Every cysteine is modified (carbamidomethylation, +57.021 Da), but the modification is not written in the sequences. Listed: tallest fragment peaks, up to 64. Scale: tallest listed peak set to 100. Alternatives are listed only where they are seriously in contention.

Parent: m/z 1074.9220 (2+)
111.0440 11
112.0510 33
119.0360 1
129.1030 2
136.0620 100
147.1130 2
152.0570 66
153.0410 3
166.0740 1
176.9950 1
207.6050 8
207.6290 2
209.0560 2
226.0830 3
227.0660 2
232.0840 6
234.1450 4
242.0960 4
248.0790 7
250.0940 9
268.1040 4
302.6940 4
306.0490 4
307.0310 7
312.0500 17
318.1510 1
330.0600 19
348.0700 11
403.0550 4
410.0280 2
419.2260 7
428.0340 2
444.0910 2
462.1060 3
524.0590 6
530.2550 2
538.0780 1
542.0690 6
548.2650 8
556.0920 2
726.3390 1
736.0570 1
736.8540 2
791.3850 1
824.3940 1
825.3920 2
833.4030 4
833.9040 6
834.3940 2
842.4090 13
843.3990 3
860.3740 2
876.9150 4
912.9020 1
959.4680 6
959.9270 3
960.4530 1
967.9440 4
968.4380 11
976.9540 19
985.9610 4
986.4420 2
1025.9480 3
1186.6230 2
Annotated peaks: y1-H2O (129.1030) | y1 (147.1130) | y2 (234.1450) | y4 (419.2260) | y5-H2O (530.2550) | y5 (548.2650) | y14^2+ (736.8540) | y7 (791.3850) | y16-H2O^2+ (833.4030) | y16-NH3^2+ (833.9040) | y16^2+ (842.4090) | y17-H3PO4^2+ (876.9150) | y9 (959.4680) | parent-H3PO4^2+ (1025.9480) | y11 (1186.6230)
Peptide: S[Phospho]MS[Phospho]PNGNDRAPAKDEGQSK (prob. 90%)
Modified residues: phosphorylation on S1 and phosphorylation on S3 | Molecular formula: C78H131N27O38P2S | Calculated monoisotopic mass: 2147.8344 Da | Mass error: -2.3 ppm | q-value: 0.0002 | Protein's organism: Neurospora crassa

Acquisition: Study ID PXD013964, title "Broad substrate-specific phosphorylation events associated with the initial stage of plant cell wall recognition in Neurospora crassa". Biological source: Neurospora crassa. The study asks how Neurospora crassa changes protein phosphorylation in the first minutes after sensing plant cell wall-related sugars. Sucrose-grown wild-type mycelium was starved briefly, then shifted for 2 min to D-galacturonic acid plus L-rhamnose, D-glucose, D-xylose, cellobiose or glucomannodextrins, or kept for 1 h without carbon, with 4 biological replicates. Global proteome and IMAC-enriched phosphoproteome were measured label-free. Conditions of this sample: strain: FGSC 2489; genotype: wild type; medium: Vogel's salts, pre-grown on 2% sucrose; treatment: glucomannodextrins; dose: 2 mM; time: 2 minute; extract: IMAC phosphopeptide enrichment. Digestion was done with trypsin. The data come from Q Exactive.